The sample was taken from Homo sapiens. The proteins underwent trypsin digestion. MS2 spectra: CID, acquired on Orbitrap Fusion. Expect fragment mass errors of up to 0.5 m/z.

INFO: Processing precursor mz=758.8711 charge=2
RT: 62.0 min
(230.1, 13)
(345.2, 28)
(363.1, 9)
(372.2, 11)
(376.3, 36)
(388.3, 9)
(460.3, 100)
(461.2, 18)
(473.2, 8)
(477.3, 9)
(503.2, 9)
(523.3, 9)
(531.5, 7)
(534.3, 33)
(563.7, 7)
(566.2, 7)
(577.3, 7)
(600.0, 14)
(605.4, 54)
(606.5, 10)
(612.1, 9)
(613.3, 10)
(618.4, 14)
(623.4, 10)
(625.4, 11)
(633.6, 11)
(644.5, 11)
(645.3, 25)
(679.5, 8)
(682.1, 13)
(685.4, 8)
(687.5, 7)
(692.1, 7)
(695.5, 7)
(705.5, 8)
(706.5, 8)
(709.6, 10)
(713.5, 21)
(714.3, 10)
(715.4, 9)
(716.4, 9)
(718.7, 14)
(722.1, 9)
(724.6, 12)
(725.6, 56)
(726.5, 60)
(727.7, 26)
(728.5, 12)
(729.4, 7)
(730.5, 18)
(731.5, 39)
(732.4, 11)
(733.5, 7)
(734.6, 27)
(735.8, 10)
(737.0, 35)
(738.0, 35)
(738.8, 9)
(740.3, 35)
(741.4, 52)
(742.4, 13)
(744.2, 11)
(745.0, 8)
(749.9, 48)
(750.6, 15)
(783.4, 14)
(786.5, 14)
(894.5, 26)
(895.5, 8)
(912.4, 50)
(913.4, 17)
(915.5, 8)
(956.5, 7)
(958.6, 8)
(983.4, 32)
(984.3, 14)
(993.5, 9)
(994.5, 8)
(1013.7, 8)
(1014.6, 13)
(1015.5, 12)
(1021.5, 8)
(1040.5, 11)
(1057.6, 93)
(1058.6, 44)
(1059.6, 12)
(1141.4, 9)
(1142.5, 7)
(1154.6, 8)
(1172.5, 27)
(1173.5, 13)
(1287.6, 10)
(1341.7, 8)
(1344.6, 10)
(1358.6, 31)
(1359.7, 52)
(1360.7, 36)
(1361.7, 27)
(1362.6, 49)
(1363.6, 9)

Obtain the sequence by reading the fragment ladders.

Converting the precursor at m/z 758.8711 (2+) to neutral mass gives 1515.728 Da.

We read the y series from the C-terminus, starting from water plus a proton (19.018):
y1 376.3: +357.3 = K(+229.16)
y2 477.3: +101.0 = T
y3 534.3: +57.0 = G
y4 605.4: +71.1 = A
y6 894.5: +289.1 = a gap consistent with C(+57.02) + E
y7 1057.6: +163.1 = Y
y8 1172.5: +114.9 = D
Final y -> MH+: 344.2 = D with the terminal +229.16

The b ions, taken from the N-terminus, build up from a proton (1.007):
b1 345.2: +344.2 = D with the terminal +229.16
b2 460.3: +115.1 = D
b3 623.4: +163.1 = Y
b4 783.4: +160.0 = C(+57.02)
b5 912.4: +129.0 = E
b6 983.4: +71.0 = A
b8 1141.4: +158.0 = a gap consistent with A + S, or G + T
From the final b ion to the whole peptide (MH+ minus water): 357.3 = K(+229.16)

The spectrum matches (tmt)-DDYC(cam)EAGTK(tmt), whose calculated mass is 1515.728 Da.

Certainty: very high, 99%
Assignments:
m/z 376.3: y1+ +K(tmt)
m/z 477.3: y2+ +T
m/z 534.3: y3+ +G
m/z 605.4: y4+ +A
m/z 894.5: y6+ +C(cam)E
m/z 1057.6: y7+ +Y
m/z 1172.5: y8+ +D
m/z 345.2: b1+ +(tmt)-D
m/z 460.3: b2+ +D
m/z 623.4: b3+ +Y
m/z 783.4: b4+ +C(cam)
m/z 912.4: b5+ +E
m/z 983.4: b6+ +A
m/z 1141.4: b8+ +GT
m/z 716.4: y5-H2O+
m/z 1040.5: b7+ or y7-NH3+
m/z 749.9: precursor-H2O++
m/z 461.2: b2+ isotope
m/z 606.5: y4+ isotope
m/z 895.5: y6+ isotope
m/z 913.4: b5+ isotope
m/z 984.3: b6+ isotope
m/z 1058.6: y7+ isotope
m/z 1142.5: b8+ isotope
m/z 1173.5: y8+ isotope